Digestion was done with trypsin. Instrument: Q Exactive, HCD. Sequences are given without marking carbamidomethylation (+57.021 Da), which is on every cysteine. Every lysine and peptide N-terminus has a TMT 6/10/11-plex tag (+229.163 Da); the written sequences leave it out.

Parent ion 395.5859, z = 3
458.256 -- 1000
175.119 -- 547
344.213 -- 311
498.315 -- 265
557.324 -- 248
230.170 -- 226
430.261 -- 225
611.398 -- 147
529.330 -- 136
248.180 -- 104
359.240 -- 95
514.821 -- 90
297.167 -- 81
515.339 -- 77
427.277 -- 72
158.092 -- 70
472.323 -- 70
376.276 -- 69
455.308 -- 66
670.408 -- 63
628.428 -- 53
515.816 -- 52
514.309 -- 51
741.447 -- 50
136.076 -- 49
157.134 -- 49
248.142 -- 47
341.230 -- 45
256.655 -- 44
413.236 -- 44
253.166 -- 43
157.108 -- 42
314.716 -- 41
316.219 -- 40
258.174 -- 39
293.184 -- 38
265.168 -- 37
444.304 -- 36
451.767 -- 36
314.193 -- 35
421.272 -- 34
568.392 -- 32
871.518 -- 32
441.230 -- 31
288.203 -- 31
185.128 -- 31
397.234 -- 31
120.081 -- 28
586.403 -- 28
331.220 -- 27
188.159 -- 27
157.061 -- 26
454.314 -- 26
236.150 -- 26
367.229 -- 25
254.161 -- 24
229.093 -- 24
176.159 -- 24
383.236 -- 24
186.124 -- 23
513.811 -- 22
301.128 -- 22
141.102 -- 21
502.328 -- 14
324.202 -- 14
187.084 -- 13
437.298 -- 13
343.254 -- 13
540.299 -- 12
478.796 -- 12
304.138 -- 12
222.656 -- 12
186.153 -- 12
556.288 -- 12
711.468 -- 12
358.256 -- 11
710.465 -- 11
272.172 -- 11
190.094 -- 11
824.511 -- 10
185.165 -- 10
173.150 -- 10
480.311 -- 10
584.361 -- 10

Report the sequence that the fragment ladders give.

The precursor m/z of 395.5859 at charge 3+ translates to a neutral mass of 1183.736 Da.

y fragments, read from the C-terminus, starting with one water and one proton (19.018):
y1 175.119: +156.101 = R
y2 331.220: +156.101 = R
y3 444.304: +113.084 = L/I
y4 515.339: +71.035 = A
y5 628.428: +113.089 = L/I
The gap from the last y ion to the whole peptide (MH+) is 556.32, which corresponds to a gap of unknown composition

Here is the b series, read from the N-terminus and starting from a proton (1.007):
b1 344.213: +343.206 = N with the terminal +229.16
b2 458.256: +114.043 = N
b3 557.324: +99.068 = V
b4 670.408: +113.084 = L/I
b5 741.447: +71.039 = A
Interval from the last b ion to the full peptide (MH+ less H2O): 425.29 = a gap of unknown composition

NNVLAIRR matches; calculated mass 1183.735 Da. The masses do not tell L from I, so that choice is not read from the ladders.

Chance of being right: 0.99
What each peak is:
- 175.119: y_1
- 331.220: y_2
- 444.304: y_3
- 222.656: y_3^2+
- 515.339: y_4
- 258.174: y_4^2+
- 628.428: y_5
- 314.716: y_5^2+
- 421.272: y_7^2+
- 344.213: b_1
- 458.256: b_2
- 557.324: b_3
- 670.408: b_4
- 741.447: b_5
- 157.108: y_1-H2O
- 158.092: y_1-NH3
- 314.193: y_2-NH3
- 427.277: y_3-NH3
- 498.315: y_4-NH3
- 611.398: y_5-NH3
- 710.465: y_6-NH3
- 824.511: y_7-NH3
- 441.230: b_2-NH3
- 540.299: b_3-NH3
- 316.219: a_1
- 430.261: a_2
- 529.330: a_3
- 157.134: int. LA-CO
- 185.128: int. LA
- 341.230: int. AIR
- 454.314: int. LAIR
- 230.170: intact tag